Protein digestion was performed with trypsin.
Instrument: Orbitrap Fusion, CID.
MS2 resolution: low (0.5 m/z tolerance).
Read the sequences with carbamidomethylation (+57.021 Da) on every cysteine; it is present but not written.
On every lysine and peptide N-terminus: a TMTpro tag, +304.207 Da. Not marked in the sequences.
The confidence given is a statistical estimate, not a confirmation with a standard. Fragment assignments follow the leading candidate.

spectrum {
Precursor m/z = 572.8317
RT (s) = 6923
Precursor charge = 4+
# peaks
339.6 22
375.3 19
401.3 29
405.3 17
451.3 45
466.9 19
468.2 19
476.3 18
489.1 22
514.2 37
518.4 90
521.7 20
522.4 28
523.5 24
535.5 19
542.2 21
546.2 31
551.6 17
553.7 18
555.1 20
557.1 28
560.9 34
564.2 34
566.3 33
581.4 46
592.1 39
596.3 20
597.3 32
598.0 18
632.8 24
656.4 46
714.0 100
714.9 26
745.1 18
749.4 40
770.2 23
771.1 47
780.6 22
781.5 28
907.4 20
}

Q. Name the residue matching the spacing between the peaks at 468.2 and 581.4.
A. Difference 113.2, in line with leucine or isoleucine (L/I) (residue mass 113.1).

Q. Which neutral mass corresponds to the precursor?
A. Take the m/z, subtract 1.00728, multiply what remains by 4, and you get 2287.298 Da.

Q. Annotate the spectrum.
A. 714.0 y(9)++ | 518.4 y(6)++ | 581.4 b(2)+ | 656.4 y(8)++ | 749.4 b(4)+ | 592.1 y(7)++ | 514.2 y(10)+++ | 401.3 y(4)++ | 468.2 b(1)+ | 553.7 b(7)++

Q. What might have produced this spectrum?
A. YLPALDEFPHPPKR
How sure: secure

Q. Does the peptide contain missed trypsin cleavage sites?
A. 1, on the C-terminal side of K13.